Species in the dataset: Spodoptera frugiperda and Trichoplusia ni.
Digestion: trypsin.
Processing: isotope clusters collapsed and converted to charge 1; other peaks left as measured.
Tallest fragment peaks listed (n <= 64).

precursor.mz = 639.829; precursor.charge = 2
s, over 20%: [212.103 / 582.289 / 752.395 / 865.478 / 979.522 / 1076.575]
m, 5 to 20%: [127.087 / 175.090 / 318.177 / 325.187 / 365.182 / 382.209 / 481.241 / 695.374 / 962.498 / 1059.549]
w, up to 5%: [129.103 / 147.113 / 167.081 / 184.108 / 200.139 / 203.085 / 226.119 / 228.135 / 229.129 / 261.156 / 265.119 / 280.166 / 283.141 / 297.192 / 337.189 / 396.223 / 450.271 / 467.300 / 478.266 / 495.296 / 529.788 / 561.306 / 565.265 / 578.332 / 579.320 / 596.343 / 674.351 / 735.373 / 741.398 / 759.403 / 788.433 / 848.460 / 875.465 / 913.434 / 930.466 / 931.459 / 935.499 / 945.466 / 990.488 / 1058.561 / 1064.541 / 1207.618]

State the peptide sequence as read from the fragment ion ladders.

A precursor at m/z 639.829 with charge 2+ means a neutral mass of 1277.643 Da.

y ions, from the C-terminus, starting at water plus a proton (19.018):
y1 147.113: +128.095 = K
y2 261.156: +114.043 = N
y3 318.177: +57.021 = G
y4 481.241: +163.064 = Y
y5 582.289: +101.048 = T
y6 695.374: +113.085 = L/I
y7 752.395: +57.021 = G
y8 865.478: +113.083 = L/I
y9 979.522: +114.044 = N
y10 1076.575: +97.053 = P
y11 1207.618: +131.043 = M
What remains between the final y ion and the whole peptide (MH+)? 71.03 = A

Assigned peptide AMPNLGITYGNK, theoretical mass 1277.644 Da. The masses do not tell L from I, so that choice is not read from the ladders.

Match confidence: very strong
Identified fragments:
y1-18	129.103
y1	147.113
a2	175.090
internal-PN-28	184.108
internal-NL-28	200.139
b2	203.085
internal-PN	212.103
internal-NL	228.135
y2	261.156
internal-TY	265.119
y3	318.177
internal-PNL	325.187
internal-PNLG	382.209
y4	481.241
internal-PNLGI	495.296
y10-18^2	529.788
y5-17	565.265
y5	582.289
internal-PNLGIT	596.343
y6	695.374
y7-17	735.373
y7	752.395
y8-17	848.460
y8	865.478
y9-17	962.498
y9	979.522
y10-18	1058.561
y10-17	1059.549
y10	1076.575
y11	1207.618